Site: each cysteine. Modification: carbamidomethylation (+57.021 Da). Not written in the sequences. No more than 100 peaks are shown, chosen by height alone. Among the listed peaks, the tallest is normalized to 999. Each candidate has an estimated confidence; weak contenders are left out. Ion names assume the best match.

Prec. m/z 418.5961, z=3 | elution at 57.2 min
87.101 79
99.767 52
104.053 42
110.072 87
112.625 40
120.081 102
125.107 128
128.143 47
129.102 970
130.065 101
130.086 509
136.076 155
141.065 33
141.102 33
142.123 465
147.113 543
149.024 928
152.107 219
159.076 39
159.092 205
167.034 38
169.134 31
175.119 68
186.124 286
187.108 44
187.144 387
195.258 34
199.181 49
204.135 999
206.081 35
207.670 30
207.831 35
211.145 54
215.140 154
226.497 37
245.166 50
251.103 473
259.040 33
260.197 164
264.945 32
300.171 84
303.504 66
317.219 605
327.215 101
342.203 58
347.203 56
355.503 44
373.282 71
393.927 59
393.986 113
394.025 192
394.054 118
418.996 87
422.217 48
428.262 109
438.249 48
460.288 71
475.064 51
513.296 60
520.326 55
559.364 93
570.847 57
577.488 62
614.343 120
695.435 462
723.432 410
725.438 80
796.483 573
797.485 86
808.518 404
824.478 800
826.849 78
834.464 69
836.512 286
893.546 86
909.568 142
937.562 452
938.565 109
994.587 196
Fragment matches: {"129.102": "y(1)-H2O", "130.086": "y(1)-NH3", "147.113": "y(1)", "159.092": "W immonium", "186.124": "y(2)-H2O", "187.108": "y(2)-NH3", "187.144": "a(2)", "204.135": "y(2)", "215.140": "b(2)", "317.219": "y(3)", "327.215": "internal GLR", "428.262": "internal TGLR", "513.296": "internal GLRW", "520.326": "y(9)^2", "570.847": "y(10)^2", "796.483": "a(7)", "797.485": "a(7) isotope", "824.478": "b(7)", "909.568": "a(8)", "937.562": "b(8)", "938.565": "b(8) isotope"}
Top hit: LTGLRWPILGK (very strong)
Monoisotopic mass: 1252.7656 Da
Intensity explained: 50%
Backbone bonds with an ion: 6 of 10
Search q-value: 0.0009
Neutral mass: 1252.766 Da

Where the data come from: The material is from Schistosoma mansoni. Sample details: material: esophageal fragment; time: adult, 45 days after mouse infection. The proteins had been digested by trypsin.